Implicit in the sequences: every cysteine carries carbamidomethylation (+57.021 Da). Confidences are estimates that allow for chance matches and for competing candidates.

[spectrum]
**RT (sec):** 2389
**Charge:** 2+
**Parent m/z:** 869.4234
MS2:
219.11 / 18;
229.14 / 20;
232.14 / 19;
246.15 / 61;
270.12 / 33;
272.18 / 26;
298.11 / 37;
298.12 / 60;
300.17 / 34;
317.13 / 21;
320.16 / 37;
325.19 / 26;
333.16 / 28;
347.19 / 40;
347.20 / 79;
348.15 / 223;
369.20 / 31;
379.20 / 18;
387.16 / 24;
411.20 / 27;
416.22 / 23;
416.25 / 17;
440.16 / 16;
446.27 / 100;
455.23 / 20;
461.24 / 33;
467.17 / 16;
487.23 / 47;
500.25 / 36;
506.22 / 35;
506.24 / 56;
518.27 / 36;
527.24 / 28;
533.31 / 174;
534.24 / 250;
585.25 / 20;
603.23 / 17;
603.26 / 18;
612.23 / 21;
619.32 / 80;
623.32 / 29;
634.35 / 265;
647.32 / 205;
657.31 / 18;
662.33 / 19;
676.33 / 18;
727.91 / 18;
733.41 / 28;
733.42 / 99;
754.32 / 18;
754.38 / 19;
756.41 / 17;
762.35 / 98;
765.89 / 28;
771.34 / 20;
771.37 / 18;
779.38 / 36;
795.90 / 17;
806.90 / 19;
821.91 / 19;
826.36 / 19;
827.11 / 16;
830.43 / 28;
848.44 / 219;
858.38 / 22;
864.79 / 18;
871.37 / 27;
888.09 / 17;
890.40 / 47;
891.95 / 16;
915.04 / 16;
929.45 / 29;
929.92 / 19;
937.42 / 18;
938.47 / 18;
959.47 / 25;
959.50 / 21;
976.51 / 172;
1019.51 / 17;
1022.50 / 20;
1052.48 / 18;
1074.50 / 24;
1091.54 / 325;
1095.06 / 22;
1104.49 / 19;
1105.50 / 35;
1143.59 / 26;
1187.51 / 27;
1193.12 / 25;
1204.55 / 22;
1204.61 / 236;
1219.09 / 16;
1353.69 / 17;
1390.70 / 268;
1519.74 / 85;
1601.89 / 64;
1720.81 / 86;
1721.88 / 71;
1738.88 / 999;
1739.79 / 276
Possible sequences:
1. FAEWLDQDVTSVTAR	near certain
Theoretical neutral mass: 1736.8370 Da
Share of listed intensity explained: 53%
Bond coverage: 13 of 14
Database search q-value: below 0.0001
Protein match: histidine kinase (CCNA_00760, A0A0H3C5H6)
Protein positions: 4-18
Order not shown by the fragments: A14-R15
Peak identities: [(1091.54, "y10"), (1390.70, "y12"), (634.35, "y6"), (534.24, "b4"), (1204.61, "y11"), (348.15, "b3"), (848.44, "y8"), (647.32, "b5"), (533.31, "y5"), (976.51, "y9"), (446.27, "y4"), (733.42, "y7"), (762.35, "b6"), (1519.74, "y13"), (619.32, "a5"), (347.20, "y3"), (246.15, "y2"), (506.24, "a4"), (890.40, "b7"), (320.16, "a3"), (500.25, "int(AEWL)"), (300.17, "int(WL)"), (830.43, "y8-H2O"), (272.18, "int(WL-CO)"), (959.47, "y9-NH3"), (387.16, "int(AEW)"), (1074.50, "y10-NH3"), (416.22, "y8-NH3++"), (1104.49, "b9"), (219.11, "b2"), (795.90, "y14++")]

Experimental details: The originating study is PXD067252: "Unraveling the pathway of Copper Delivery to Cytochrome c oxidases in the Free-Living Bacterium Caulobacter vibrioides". Source organism: Caulobacter vibrioides NA1000. Recorded for this sample: strain: NA1000; material: whole cells. Digestion enzyme: trypsin. Instrument for these spectra: timsTOF Pro.